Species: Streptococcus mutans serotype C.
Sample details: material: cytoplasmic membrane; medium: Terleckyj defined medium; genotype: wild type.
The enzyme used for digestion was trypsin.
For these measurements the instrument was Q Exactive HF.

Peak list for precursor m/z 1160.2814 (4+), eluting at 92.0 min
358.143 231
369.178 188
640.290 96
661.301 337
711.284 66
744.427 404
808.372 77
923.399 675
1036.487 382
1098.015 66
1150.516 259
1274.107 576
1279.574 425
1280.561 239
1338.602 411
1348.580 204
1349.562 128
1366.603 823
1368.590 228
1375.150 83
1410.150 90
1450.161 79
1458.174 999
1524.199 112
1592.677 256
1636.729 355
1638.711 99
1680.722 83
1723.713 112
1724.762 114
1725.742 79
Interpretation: RQNFDFDLNESPEMPAAEPQQTQSSSEPQQSAFGDWNLRR (confidence 0.90)
Modifications: none; Calculated mass: 4637.0902 Da; Precursor error: +1.4 ppm; Backbone bonds with an ion: 12 of 39
Identified fragments: 744.427 y5, 1274.107 y22 2+, 1338.602 y23 2+, 1458.174 y26 2+, 1636.729 y29 2+, 661.301 b5, 808.372 b6, 923.399 b7, 1036.487 b8, 1150.516 b9, 1279.574 b10, 640.290 b10 2+, 1366.603 b11, 1592.677 b13, 1723.713 b14, 1348.580 b11-H2O, 1349.562 b11-NH3, 358.143 int PEM, 369.178 int PAAE